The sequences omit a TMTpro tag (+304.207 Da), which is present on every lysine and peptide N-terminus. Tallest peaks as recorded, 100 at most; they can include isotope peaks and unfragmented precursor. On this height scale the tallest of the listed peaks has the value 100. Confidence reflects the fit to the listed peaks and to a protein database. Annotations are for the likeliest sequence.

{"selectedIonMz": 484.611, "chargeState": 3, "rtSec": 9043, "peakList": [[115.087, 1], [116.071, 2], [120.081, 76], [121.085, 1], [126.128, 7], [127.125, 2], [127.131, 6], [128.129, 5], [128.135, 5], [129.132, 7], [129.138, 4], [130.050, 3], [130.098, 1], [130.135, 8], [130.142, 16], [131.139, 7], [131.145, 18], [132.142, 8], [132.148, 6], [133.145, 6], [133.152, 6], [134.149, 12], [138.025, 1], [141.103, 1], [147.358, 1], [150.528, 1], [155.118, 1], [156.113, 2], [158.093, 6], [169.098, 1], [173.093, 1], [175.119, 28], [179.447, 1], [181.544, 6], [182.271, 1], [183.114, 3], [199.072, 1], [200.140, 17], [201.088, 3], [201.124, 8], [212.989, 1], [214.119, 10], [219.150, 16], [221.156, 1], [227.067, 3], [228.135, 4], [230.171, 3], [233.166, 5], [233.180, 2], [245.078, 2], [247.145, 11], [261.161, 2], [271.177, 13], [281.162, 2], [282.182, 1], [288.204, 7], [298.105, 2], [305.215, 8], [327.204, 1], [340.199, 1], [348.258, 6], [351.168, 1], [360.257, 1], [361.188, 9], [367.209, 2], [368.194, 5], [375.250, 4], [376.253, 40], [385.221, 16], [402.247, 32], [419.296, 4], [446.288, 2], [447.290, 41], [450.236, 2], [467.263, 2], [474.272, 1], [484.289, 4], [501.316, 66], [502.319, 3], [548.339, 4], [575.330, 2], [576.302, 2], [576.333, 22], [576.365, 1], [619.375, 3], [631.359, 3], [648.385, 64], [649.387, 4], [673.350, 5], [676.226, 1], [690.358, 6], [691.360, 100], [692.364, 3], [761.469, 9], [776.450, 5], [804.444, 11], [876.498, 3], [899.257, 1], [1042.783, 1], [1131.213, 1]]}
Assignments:
175.119 y1
288.204 y2
402.247 y3
501.316 y4
648.385 y5
761.469 y6
876.498 y7
376.253 b1
447.290 b2
576.333 b3
691.360 b4
804.444 b5
158.093 y1-NH3
271.177 y2-NH3
385.221 y3-NH3
631.359 y5-NH3
673.350 b4-H2O
348.258 a1
419.296 a2
548.339 a3
776.450 a5
173.093 int(AE-CO)
200.140 int(NI-CO)
201.088 int(AE)
214.119 int(VN)
219.150 int(FV-CO)
227.067 int(ED-H2O)
228.135 int(NI)
233.166 int(LF-CO)
245.078 int(ED)
247.145 int(FV)
261.161 int(LF)
327.204 int(VNI)
361.188 int(FVN)
474.272 int(LFVN)
120.081 immonium F
305.215 whole tag
126.128 reporter
127.125 reporter
127.131 reporter
128.129 reporter
128.135 reporter
129.132 reporter
129.138 reporter
130.135 reporter
130.142 reporter
131.139 reporter
131.145 reporter
132.142 reporter
132.148 reporter
133.145 reporter
133.152 reporter
134.149 reporter
121.085 immonium F 13C
502.319 y4 13C
649.387 y5 13C
692.364 b4 13C
Proposed sequence: AAEDLFVNIR (99%)
Organism: Mus musculus; Measured neutral mass: 1450.811 Da

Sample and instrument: Material from Mus musculus was analysed. Cortex synaptic (Triton-insoluble) fraction; urea/thiourea extraction, barocycler trypsin digestion, TMTpro 16plex labelling, high-pH reversed-phase fractionation with concatenation; nanoLC C18 on Orbitrap Eclipse with FAIMS (CV -45/-60/-75), HCD MS2. Sample conditions: strain: Ts65Dn x B6C3F1 offspring; material: cerebral cortex synaptic fraction; extract: Triton-insoluble synaptic fraction. Enzyme used for proteolysis: trypsin.